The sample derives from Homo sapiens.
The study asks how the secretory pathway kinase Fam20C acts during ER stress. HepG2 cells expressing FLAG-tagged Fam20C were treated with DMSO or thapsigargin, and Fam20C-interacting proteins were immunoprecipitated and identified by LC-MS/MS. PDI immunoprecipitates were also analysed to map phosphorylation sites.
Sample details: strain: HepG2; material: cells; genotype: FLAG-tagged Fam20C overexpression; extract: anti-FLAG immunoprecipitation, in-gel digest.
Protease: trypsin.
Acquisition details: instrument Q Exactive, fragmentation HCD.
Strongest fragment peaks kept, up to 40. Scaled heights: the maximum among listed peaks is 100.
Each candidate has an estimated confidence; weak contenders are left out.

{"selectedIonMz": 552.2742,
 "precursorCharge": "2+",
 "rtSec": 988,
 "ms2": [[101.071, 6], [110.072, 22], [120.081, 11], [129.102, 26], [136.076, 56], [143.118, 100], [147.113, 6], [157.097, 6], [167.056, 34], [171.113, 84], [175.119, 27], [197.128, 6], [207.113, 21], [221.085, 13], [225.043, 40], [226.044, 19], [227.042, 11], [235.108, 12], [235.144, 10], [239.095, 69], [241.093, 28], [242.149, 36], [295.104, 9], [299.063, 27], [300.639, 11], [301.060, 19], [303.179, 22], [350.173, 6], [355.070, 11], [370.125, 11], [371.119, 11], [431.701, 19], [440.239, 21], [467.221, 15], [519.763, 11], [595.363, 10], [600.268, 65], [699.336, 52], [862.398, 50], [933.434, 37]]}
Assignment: GLAYVC(+57.02)HQR
Est. probability: 99%
Elemental formula: C47H74N16O13S; Monoisotopic mass: 1102.5342 Da; Precursor error: -0.3 ppm; Intensity explained: 63%; Backbone bonds with an ion: 7 of 8; Measured neutral mass: 1102.534 Da
Peak labels: 101.071 imm(Q), 110.072 imm(H), 136.076 imm(Y), 143.118 a2, 171.113 b2, 175.119 y1, 207.113 int(AY-CO), 235.108 int(AY), 242.149 b3, 300.639 y4++, 303.179 y2, 350.173 y5++, 431.701 y6++, 440.239 y3, 467.221 y7++, 600.268 y4, 699.336 y5, 862.398 y6, 933.434 y7